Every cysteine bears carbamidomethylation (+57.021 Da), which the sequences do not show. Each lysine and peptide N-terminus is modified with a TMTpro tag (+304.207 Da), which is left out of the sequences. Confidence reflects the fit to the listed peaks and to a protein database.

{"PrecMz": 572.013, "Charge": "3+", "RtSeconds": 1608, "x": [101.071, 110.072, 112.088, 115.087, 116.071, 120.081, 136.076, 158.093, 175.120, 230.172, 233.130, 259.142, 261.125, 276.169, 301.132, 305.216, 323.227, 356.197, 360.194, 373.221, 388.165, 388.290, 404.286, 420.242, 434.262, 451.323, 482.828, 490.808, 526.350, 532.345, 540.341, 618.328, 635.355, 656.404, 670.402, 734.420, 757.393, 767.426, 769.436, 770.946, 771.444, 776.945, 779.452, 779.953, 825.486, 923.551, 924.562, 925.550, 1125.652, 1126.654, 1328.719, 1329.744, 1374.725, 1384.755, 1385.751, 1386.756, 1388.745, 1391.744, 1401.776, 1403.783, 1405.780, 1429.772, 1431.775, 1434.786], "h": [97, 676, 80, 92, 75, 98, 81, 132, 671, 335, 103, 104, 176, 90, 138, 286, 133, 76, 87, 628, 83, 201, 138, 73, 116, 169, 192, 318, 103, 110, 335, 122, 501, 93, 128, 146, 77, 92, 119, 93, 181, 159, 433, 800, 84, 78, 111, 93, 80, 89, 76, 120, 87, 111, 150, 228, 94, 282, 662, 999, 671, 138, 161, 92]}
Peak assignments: 175.120 is y1; 276.169 is y2; 635.355 is y5; 734.420 is y6; 434.262 is b1; 490.808 is b3 2+; 540.341 is b4 2+; 670.402 is b6 2+; 158.093 is y1-NH3; 259.142 is y2-NH3; 618.328 is y5-NH3; 360.194 is internal VPY; 112.088 is imm(R-NH3); 136.076 is imm(Y); 305.216 is cleaved tag
First choice: ENKVPYVTR (near certain, 99%)
Modifications: only the fixed ones
Formula: C65[13C]14H130N16[15N]4O21
Calculated mass: 1713.0070 Da
Matched intensity: 24%
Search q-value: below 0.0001
Precursor neutral mass: 1713.017 Da
Residues whose order the peaks leave open: N2-K3, P5-Y6

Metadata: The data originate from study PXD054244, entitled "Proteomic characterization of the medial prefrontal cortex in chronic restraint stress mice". The sample originates from Mus musculus. The sample: material: medial prefrontal cortex. Proteolysis was carried out with trypsin. Measured on Orbitrap Fusion Lumos.